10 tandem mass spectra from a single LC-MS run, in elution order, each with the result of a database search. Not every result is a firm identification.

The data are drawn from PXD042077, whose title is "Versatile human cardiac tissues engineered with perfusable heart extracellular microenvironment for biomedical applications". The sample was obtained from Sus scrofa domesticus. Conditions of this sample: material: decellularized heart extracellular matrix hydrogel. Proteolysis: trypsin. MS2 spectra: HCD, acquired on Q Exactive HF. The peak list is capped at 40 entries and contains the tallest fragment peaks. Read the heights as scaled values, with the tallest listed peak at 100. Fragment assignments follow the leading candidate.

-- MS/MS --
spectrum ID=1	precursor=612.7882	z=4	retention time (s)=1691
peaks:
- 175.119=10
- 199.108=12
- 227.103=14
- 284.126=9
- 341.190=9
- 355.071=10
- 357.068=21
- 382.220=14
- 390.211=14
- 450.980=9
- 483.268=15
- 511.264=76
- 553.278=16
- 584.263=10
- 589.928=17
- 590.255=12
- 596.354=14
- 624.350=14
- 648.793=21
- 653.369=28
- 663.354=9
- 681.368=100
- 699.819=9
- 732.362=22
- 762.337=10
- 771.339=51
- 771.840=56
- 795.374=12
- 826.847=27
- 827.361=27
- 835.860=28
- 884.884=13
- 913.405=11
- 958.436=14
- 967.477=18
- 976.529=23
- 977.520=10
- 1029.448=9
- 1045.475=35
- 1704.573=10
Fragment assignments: {"175.119": "y1", "390.211": "y3", "553.278": "y4", "795.374": "y6", "958.436": "y7", "1045.475": "y8", "648.793": "y10^2+", "771.339": "y13^2+", "835.860": "y14^2+", "382.220": "b4", "511.264": "b5", "624.350": "b6", "681.368": "b7", "341.190": "b7^2+", "589.928": "b17^3+", "762.337": "y13-H2O^2+", "826.847": "y14-H2O^2+", "827.361": "y14-NH3^2+", "663.354": "b7-H2O", "483.268": "a5", "596.354": "a6", "199.108": "int(PE-CO)", "227.103": "int(PE)", "284.126": "int(GPE)", "771.840": "y13^2+ isotope"}
Candidates, best first:
1) RPGAELGPEGSTGH[Carbamidomethyl]SYNQYSQR: 75%

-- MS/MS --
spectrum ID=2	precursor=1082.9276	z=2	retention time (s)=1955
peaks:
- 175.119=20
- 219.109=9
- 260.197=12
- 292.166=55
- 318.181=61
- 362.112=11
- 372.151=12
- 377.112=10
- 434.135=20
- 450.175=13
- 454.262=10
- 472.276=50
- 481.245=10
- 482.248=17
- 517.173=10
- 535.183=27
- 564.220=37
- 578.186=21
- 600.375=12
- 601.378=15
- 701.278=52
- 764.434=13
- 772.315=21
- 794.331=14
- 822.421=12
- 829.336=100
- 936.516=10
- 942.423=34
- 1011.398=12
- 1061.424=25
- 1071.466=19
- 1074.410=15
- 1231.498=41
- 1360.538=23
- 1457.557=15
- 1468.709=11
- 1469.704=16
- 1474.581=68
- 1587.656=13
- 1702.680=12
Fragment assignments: {"175.119": "y1", "450.175": "y3", "564.220": "y4", "701.278": "y5", "772.315": "y6", "829.336": "y7", "942.423": "y8", "1071.466": "y9", "1231.498": "y10", "1360.538": "y11", "1474.581": "y12", "1587.656": "y13", "794.331": "y13^2+", "1702.680": "y14", "362.112": "b3", "578.186": "b5", "1457.557": "y12-NH3", "1074.410": "p-NH3^2+", "377.112": "int(C[Carbamidomethyl]TD)", "434.135": "int(GC[Carbamidomethyl]TD)"}
Candidates, best first:
1) [Carbamyl]-TGC[Carbamidomethyl]TDINEC[Carbamidomethyl]EIGAHNC[Carbamidomethyl]DR: 75%

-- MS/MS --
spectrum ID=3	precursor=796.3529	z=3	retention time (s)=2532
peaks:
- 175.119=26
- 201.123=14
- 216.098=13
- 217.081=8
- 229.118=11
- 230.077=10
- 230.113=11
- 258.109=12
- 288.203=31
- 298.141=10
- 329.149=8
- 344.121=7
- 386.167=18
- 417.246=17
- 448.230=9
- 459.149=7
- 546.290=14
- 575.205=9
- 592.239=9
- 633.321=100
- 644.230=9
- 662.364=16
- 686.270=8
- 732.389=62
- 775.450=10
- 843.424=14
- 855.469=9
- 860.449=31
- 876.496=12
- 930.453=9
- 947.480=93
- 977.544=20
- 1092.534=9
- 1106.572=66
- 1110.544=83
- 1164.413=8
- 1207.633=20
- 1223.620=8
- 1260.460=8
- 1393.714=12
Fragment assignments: {"175.119": "y1", "288.203": "y2", "417.246": "y3", "546.290": "y4", "633.321": "y5", "732.389": "y6", "860.449": "y7", "947.480": "y8", "1110.544": "y9", "1223.620": "y10", "592.239": "b6", "1164.413": "b11", "843.424": "y7-NH3", "930.453": "y8-NH3", "1092.534": "y9-H2O", "575.205": "b6-NH3", "216.098": "int(SQ)", "217.081": "int(SE)", "230.077": "int(NN[Deamidated])", "344.121": "int(NN[Deamidated]N)", "459.149": "int(NN[Deamidated]ND)"}
Candidates, best first:
1) GDFSNANN[Deamidated]NDNIYSQVSEELR: 30%
2) GDFSNANNN[Deamidated]DNIYSQVSEELR: 25%
3) GDFSNAN[Deamidated]NNDNIYSQVSEELR: 20%
4) GDFSNANNNDN[Deamidated]IYSQVSEELR: 15%

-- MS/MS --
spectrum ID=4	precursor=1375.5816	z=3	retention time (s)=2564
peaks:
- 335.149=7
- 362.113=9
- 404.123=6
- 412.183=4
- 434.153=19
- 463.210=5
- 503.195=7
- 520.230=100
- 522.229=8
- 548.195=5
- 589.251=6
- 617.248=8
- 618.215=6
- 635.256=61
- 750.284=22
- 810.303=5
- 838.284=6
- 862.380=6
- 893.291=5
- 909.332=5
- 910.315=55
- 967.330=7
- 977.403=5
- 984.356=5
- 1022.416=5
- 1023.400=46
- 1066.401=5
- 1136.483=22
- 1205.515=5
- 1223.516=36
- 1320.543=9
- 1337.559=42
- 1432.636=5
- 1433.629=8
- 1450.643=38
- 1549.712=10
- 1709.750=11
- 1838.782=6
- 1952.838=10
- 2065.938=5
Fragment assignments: {"335.149": "y2", "463.210": "y3", "520.230": "y4", "635.256": "y5", "750.284": "y6", "910.315": "y7", "1023.400": "y8", "1136.483": "y9", "1223.516": "y10", "1337.559": "y11", "1450.643": "y12", "1549.712": "y13", "1709.750": "y14", "1838.782": "y15", "1952.838": "y16", "434.153": "b3", "548.195": "b4", "984.356": "b8", "893.291": "y7-NH3", "1205.515": "y10-H2O", "1320.543": "y11-NH3", "1432.636": "y12-H2O", "1433.629": "y12-NH3", "838.284": "b7-NH3", "967.330": "b8-NH3", "1066.401": "b9-NH3", "362.113": "int(C[Carbamidomethyl]NS)", "404.123": "int(NEC[Carbamidomethyl])", "503.195": "int(NEC[Carbamidomethyl]V)"}
Candidates, best first:
1) C[Carbamidomethyl]IC[Carbamidomethyl]NSGYEVDSTGKNC[Carbamidomethyl]VDINEC[Carbamidomethyl]VLNSLLC[Carbamidomethyl]DN[Deamidated]GQC[Carbamidomethyl]R: 99%
Calculated monoisotopic mass: 4123.7108 Da

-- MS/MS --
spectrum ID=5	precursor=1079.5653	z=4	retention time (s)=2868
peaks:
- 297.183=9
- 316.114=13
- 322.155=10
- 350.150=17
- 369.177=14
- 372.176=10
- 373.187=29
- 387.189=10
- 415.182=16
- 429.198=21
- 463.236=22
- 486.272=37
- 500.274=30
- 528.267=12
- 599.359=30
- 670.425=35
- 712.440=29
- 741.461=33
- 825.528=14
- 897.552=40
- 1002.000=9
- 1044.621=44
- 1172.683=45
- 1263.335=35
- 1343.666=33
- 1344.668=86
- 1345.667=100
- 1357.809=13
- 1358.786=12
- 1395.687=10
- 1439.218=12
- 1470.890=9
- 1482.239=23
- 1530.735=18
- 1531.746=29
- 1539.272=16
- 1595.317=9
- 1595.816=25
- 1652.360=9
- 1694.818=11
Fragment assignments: {"670.425": "y6", "741.461": "y7", "897.552": "y9", "1044.621": "y10", "1172.683": "y11", "1357.809": "y12", "1470.890": "y13", "1482.239": "y28^2+", "1595.317": "y30^2+", "1263.335": "y35^3+", "372.176": "b3", "429.198": "b4", "528.267": "b5", "500.274": "a5", "316.114": "int(EEG)", "373.187": "int(PQF)", "415.182": "int(EEGV)", "486.272": "int(PQFL)", "599.359": "int(PQFLI)", "712.440": "int(PQFLIL)", "1595.816": "y30^2+ isotope"}
Candidates, best first:
1) IEEGVPQFLILISSGKSDDEVDDSAAELK[Carbamidomethyl]QFGVAPLTIAR: 35%

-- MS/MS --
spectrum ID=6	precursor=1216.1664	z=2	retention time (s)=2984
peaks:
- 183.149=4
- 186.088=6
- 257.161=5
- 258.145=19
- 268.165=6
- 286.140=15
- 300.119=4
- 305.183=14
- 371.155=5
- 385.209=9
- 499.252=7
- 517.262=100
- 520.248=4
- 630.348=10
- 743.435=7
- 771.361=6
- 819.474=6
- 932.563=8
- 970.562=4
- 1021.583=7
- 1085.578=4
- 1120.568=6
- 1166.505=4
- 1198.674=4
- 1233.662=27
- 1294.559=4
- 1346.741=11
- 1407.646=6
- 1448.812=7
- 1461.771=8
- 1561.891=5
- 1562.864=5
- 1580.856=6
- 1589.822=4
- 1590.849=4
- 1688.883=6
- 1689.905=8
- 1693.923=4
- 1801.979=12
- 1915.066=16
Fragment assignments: {"305.183": "y3", "517.262": "y5", "630.348": "y6", "743.435": "y7", "970.562": "y9", "1085.578": "y10", "1198.674": "y11", "1448.812": "y13", "1561.891": "y14", "286.140": "b2", "385.209": "b3", "771.361": "b7", "1120.568": "b10", "1233.662": "b11", "1346.741": "b12", "1461.771": "b13", "1589.822": "b14", "1688.883": "b15", "1801.979": "b16", "1915.066": "b17", "499.252": "y5-H2O", "258.145": "a2", "300.119": "int(PDS)", "371.155": "int(PDSA)"}
Candidates, best first:
1) [Carbamidomethyl]-DIVTNNGVIHLIDQVLIPDSAK: 55%
2) D[Carbamidomethyl]IVTNNGVIHLIDQVLIPDSAK: 10%

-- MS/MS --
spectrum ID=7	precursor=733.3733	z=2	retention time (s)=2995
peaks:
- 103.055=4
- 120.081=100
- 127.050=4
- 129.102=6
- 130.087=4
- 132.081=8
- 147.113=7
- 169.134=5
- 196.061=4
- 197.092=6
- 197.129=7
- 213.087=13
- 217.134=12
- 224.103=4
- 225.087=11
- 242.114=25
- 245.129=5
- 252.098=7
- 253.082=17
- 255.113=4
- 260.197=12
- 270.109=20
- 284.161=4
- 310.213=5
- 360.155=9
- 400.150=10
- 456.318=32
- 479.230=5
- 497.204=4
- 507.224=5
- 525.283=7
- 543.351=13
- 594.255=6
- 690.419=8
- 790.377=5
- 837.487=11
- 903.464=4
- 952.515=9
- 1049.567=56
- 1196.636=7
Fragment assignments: {"147.113": "y1", "260.197": "y2", "456.318": "y4", "543.351": "y5", "690.419": "y6", "837.487": "y7", "952.515": "y8", "1049.567": "y9", "525.283": "y9^2+", "1196.636": "y10", "270.109": "b2", "129.102": "y1-H2O", "130.087": "y1-NH3", "252.098": "b2-H2O", "242.114": "a2", "169.134": "int(PV-CO)", "197.129": "int(PV)", "213.087": "int(PD)", "217.134": "int(PF-CO)", "245.129": "int(PF)", "284.161": "int(SPV)", "310.213": "int(PVL)", "360.155": "int(FPD)", "479.230": "int(FFSP)", "497.204": "int(DFFS)", "507.224": "int(FPDF)", "594.255": "int(PDFFS)", "120.081": "immonium F"}
Candidates, best first:
1) [Carbamidomethyl]-DPFPDFFSPVLK: 50%
2) D[Carbamidomethyl]PFPDFFSPVLK: 10%

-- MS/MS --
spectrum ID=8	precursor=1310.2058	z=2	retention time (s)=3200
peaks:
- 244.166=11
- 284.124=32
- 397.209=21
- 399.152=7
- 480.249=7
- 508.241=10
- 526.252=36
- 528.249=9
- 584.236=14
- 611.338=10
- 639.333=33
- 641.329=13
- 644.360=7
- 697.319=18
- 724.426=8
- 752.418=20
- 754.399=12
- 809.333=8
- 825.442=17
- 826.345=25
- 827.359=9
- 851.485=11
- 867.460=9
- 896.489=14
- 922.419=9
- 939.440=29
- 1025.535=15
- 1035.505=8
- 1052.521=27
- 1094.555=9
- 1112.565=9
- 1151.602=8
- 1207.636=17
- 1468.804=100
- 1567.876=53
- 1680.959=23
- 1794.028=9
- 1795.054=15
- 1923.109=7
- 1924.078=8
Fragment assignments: {"244.166": "y2", "644.360": "y6", "1468.804": "y14", "1567.876": "y15", "1680.959": "y16", "1794.028": "y17", "1923.109": "y18", "584.236": "b6", "697.319": "b7", "826.345": "b8", "939.440": "b9", "1052.521": "b10", "1151.602": "b11", "809.333": "b8-NH3", "922.419": "b9-NH3", "1035.505": "b10-NH3", "284.124": "int(ADP)", "397.209": "int(PGEL)", "399.152": "int(DPGE)", "526.252": "int(PGELE)", "528.249": "int(PS[Formyl]PAF)", "639.333": "int(PGELEL)", "641.329": "int(PS[Formyl]PAFI)"}
Candidates, best first:
1) NADPGELELIVPS[Formyl]PAFILAAESLPK: 35%

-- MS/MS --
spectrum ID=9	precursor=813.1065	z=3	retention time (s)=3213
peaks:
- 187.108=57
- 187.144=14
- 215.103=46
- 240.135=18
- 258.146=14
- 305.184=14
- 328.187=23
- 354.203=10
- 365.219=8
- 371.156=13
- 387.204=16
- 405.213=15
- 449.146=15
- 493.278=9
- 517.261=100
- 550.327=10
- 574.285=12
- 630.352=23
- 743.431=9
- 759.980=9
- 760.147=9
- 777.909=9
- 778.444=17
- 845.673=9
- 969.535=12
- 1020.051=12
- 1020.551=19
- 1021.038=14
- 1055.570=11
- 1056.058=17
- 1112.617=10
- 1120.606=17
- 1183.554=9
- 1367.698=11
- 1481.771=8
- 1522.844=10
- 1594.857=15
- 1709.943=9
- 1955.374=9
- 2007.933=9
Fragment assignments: {"305.184": "y3", "517.261": "y5", "630.352": "y6", "743.431": "y7", "777.909": "y13^2+", "969.535": "y17^2+", "1020.051": "y18^2+", "1055.570": "y19^2+", "215.103": "b2", "328.187": "b3", "1020.551": "b10", "187.108": "a2", "371.156": "int(PDSA)"}
Candidates, best first:
1) DVLATNGVIHFIDE[Carbamidomethyl]LLIPDSAK: 30%
2) DVLATNGVIH[Carbamidomethyl]FIDELLIPDSAK: 25%
3) DVLATNGVIHFID[Carbamidomethyl]ELLIPDSAK: 20%

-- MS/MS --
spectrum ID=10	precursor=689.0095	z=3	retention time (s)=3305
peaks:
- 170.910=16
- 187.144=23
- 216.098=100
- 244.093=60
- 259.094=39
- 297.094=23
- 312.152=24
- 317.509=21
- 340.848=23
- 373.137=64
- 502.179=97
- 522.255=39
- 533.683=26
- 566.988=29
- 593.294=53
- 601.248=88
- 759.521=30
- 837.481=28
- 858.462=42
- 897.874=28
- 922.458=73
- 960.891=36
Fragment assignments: {"522.255": "y4", "593.294": "y5", "922.458": "y8", "244.093": "b2", "373.137": "b3", "502.179": "b4", "601.248": "b5", "858.462": "y8-CH4SO", "216.098": "a2", "259.094": "int(EE)"}
Candidates, best first:
1) [Carbamidomethyl]-DAEEVISQTIDTIADM[Oxidation]IK: 40%